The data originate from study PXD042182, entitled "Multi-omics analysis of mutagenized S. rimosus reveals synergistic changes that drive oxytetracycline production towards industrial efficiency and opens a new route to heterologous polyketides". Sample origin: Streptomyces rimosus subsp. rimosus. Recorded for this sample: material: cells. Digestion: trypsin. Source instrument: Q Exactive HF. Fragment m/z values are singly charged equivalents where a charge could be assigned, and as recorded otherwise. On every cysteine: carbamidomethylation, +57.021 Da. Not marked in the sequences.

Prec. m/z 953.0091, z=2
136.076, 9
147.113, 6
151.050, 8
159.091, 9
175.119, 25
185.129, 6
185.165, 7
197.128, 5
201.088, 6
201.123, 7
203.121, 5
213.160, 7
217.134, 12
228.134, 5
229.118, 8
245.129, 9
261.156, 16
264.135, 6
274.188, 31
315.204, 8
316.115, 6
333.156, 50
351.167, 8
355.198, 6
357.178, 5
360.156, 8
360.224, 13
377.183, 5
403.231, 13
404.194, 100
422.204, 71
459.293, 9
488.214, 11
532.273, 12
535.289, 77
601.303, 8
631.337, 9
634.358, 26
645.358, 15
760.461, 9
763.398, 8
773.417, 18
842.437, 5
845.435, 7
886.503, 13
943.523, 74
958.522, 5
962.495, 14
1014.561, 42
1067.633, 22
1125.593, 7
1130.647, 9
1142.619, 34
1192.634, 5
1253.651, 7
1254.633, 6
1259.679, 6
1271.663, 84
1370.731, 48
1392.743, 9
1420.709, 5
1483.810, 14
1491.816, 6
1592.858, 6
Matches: unknown